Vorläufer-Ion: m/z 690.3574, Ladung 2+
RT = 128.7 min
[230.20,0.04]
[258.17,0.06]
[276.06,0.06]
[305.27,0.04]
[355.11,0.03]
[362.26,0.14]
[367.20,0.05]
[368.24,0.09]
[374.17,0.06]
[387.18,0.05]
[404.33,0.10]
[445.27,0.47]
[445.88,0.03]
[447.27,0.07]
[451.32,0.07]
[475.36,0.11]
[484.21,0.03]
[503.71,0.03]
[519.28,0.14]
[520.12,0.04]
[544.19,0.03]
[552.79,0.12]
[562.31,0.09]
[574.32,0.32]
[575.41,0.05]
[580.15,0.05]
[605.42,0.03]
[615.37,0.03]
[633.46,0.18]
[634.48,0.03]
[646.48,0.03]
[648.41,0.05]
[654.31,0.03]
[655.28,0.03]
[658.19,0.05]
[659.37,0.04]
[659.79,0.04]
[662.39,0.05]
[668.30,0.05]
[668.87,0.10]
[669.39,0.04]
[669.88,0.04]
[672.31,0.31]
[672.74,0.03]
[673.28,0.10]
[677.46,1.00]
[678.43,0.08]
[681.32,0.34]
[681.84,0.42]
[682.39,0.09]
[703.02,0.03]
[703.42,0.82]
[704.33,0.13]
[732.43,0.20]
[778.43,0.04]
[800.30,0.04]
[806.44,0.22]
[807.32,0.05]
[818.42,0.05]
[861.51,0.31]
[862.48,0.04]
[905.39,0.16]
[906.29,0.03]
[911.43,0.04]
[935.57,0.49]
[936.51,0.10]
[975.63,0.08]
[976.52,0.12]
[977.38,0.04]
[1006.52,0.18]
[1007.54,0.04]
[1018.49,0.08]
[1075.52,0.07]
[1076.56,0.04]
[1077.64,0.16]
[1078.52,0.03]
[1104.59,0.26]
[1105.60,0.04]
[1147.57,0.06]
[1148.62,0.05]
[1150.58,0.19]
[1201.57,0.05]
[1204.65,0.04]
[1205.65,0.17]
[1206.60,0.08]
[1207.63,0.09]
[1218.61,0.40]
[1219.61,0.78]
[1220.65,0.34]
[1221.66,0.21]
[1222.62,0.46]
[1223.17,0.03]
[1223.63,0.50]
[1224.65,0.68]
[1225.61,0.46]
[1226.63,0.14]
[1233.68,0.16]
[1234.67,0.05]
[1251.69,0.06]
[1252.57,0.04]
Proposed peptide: (+304.21)-GSLDEAEAQR (confidence 75%) / (+304.21)-GSLDEEAAQR (confidence 20%)
The peaks leave doubt about the order of one residue pair.
Observed mass: 1378.700 Da
Interpreted peaks under the best match: 362.26 b1 | 374.17 y3 | 562.31 b3 | 574.32 y5 | 575.41 y5 iso1 | 677.46 b4 | 678.43 b4 iso1 | 681.84 p-H2O^2 | 703.42 y6 | 704.33 y6 iso1 | 778.43 a5 | 800.30 y7-H2O | 806.44 b5 | 807.32 b5 iso1 | 818.42 y7 | 1006.52 b7 | 1007.54 b7 iso1 | 1018.49 y9 | 1077.64 b8 | 1078.52 b8 iso1 | 1205.65 b9 | 1206.60 b9 iso1

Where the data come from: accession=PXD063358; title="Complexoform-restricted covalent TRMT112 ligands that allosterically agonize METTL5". In terms of species, the sample is from Homo sapiens. The sample: strain: Ramos; material: cells; extract: streptavidin enrichment of probe-labelled proteins (protein-directed ABPP); method: TMT multiplex, MS3, Orbitrap; multiplexed conditions: DMSO or competitors FWG-1A, FWG-1B, FWG-2A, FWG-2B (50 µM, 3 h) followed by alkyne probes FWG-3A, FWG-3B, FWG-4A, FWG-4B (10 µM, 1 h); fraction: 02. Enzyme used for proteolysis: trypsin. Method used for fragmentation: CID. Fragment tolerance: 0.5 m/z.